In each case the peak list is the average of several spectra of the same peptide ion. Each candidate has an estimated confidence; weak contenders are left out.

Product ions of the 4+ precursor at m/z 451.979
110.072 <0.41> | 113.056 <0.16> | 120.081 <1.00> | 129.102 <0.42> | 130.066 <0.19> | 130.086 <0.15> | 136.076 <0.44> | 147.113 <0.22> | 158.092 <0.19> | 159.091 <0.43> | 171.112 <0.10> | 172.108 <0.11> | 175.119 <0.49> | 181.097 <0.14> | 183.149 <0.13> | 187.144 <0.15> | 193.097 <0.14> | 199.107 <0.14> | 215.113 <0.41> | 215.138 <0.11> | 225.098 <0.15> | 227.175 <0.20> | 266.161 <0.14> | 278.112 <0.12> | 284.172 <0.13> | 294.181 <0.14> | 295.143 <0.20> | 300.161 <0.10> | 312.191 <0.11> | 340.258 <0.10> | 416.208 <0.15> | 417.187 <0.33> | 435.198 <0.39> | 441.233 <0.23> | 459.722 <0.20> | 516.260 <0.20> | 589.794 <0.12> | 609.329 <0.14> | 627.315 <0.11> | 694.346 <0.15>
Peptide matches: {"PTLEWFLSHC[Carbamidomethyl]HIHK": 0.99}
Explained intensity: 57% | Bonds covered: 10 of 13 | Taxon: Escherichia coli | Order not fixed by the main ion series: P1-T2, C10-I12
Ions assigned:
mz,ion
147.113,y1+
284.172,y2+
694.346,y5+
416.208,y6++
459.722,y7++
516.260,y8++
589.794,y9++
199.107,b2+
312.191,b3+
441.233,b4+
627.315,b5+
129.102,y1-H2O+
130.086,y1-NH3+
266.161,y2-H2O+
181.097,b2-H2O+
294.181,b3-H2O+
171.112,a2+
187.144,internal TL-CO
215.138,internal TL
225.098,internal SH
110.072,imm(H)
120.081,imm(F)
159.091,imm(W)

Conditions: Origin (species): Escherichia coli. Fragmentation technique: HCD.